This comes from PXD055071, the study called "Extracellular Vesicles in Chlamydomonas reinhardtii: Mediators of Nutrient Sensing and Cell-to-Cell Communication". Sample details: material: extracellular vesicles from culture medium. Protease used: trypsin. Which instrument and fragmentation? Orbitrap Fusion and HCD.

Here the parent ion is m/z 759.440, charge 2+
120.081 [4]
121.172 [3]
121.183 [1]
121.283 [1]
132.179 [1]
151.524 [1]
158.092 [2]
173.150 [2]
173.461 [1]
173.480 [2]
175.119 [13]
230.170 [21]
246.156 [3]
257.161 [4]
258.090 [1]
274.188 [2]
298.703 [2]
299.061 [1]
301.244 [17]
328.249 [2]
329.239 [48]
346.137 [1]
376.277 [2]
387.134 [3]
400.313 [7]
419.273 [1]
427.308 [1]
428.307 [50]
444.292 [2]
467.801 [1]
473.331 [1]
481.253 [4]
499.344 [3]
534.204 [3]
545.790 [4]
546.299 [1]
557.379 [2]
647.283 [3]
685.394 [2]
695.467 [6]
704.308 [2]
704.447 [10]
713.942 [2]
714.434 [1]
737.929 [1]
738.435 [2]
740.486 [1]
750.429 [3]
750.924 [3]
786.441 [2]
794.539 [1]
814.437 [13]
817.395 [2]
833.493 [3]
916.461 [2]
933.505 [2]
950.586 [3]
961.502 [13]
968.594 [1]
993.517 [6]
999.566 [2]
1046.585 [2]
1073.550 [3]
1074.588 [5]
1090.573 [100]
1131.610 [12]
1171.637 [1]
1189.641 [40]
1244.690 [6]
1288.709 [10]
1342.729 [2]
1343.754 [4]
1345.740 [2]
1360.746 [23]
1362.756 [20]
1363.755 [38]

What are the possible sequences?
(tmt)-VVPC(cam)EFIGIVR (very high)

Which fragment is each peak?
y9 = 1090.57, b2 = 428.31, b1 = 329.24, y10 = 1189.64, whole tag = 230.17, a1 = 301.24, y1 = 175.12, b5 = 814.44, b6 = 961.50, b8 = 1131.61, y6 = 704.45, a2 = 400.31, b9 = 1244.69, y8 = 993.52, b7 = 1074.59, y9 2+ = 545.79, y2-NH3 = 257.16, b10 = 1343.75, imm. F = 120.08, int PC(cam)EF = 534.20, y9-NH3 = 1073.55, prec-NH3 2+ = 750.92, y7 = 833.49, prec-H2O 2+ = 750.43, int PC(cam)E = 387.13, int PC(cam)EFI = 647.28, y4 = 444.29, b4 = 685.39, int PC(cam)EFIG = 704.31, y5 = 557.38, a6 = 933.51, a7 = 1046.59, y2 = 274.19, y1-NH3 = 158.09, a5 = 786.44, int PC(cam) = 258.09, y10-H2O = 1171.64

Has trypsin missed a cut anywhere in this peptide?
The peptide contains none.

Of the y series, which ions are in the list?
y1, y2, y4, y5, y6, y7, y8, y9 and y10.

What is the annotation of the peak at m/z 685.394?
The annotation at m/z 685.394 is b4, which stands for the first 4 residues (VVPC), charge 1+.